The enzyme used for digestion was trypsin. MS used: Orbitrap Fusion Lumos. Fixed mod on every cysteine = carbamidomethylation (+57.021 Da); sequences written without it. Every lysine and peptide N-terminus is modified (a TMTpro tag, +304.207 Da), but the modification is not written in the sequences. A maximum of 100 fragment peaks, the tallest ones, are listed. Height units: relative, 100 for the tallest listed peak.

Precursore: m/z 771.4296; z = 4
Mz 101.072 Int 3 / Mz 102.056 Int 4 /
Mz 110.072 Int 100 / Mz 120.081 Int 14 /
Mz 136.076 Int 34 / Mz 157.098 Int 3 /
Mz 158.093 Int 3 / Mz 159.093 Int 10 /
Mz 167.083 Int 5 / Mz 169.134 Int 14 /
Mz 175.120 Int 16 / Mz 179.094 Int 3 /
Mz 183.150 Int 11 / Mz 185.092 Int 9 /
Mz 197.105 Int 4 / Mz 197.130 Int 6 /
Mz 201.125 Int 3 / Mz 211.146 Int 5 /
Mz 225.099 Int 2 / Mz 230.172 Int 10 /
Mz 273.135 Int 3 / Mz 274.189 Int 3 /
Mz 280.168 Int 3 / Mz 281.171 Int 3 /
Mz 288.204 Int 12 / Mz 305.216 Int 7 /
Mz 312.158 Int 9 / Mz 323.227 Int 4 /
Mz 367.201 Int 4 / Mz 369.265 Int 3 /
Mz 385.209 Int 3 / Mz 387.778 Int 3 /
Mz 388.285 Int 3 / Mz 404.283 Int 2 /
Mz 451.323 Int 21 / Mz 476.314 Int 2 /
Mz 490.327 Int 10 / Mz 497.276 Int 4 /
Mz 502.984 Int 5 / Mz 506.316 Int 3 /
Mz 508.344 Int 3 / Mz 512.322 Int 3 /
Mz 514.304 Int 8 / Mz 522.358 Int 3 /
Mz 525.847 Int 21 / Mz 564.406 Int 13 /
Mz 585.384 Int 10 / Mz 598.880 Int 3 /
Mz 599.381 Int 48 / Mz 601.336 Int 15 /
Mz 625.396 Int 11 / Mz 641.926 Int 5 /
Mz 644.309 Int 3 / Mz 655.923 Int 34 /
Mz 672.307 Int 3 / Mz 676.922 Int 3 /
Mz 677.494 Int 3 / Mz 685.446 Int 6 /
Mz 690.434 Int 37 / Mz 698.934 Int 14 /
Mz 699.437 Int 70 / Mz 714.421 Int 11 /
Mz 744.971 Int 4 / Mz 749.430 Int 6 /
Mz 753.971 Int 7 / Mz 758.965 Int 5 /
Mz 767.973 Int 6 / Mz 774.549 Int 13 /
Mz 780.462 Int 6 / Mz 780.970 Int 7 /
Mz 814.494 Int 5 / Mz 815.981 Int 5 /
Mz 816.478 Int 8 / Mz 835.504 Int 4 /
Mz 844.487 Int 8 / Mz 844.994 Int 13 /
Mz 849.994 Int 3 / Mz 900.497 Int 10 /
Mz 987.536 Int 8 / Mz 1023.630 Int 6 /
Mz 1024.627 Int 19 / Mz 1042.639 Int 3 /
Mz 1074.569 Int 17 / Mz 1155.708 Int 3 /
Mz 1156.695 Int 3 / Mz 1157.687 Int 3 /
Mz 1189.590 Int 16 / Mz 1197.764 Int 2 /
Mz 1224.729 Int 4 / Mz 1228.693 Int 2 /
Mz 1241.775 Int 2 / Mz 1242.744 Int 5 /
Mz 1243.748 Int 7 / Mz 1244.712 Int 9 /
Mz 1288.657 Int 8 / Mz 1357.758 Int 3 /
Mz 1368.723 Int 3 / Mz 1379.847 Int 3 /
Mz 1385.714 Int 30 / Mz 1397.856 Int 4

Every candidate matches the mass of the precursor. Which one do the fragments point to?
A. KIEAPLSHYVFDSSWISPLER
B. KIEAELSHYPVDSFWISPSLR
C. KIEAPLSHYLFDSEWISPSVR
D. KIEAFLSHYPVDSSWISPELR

Best fit: D

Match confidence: 99%
Marked peaks: 110.072 -> imm. H; 699.437 -> b7(2+); 599.381 -> b5(2+); 690.434 -> b7-18(2+); 655.923 -> b6(2+); 136.076 -> imm. Y; 1385.714 -> y12; 525.847 -> b4(2+); 1074.569 -> y9; 175.120 -> y1; 1189.590 -> y10; 601.336 -> y5; 169.134 -> int PV-28; 120.081 -> imm. F; 288.204 -> y2; 714.421 -> y6; 900.497 -> y7; 159.093 -> imm. W; 490.327 -> b3(2+); 185.092 -> int SP; 312.158 -> int PVD; 987.536 -> y8; 1288.657 -> y11; 514.304 -> y4; 305.216 -> cleaved tag; 767.973 -> b8(2+); 197.130 -> int PV; 167.083 -> int SP-18; 758.965 -> b8-18(2+); 497.276 -> y4-17; 1397.856 -> b7; 102.056 -> imm. E; 197.105 -> int SH-28; 201.125 -> int LS; 158.093 -> y1-17; 1379.847 -> b7-18; 512.322 -> b8(3+); 369.265 -> b1(2+); 672.307 -> int PVDSSW; 157.098 -> int SP-28; 225.099 -> int SH; 1197.764 -> b5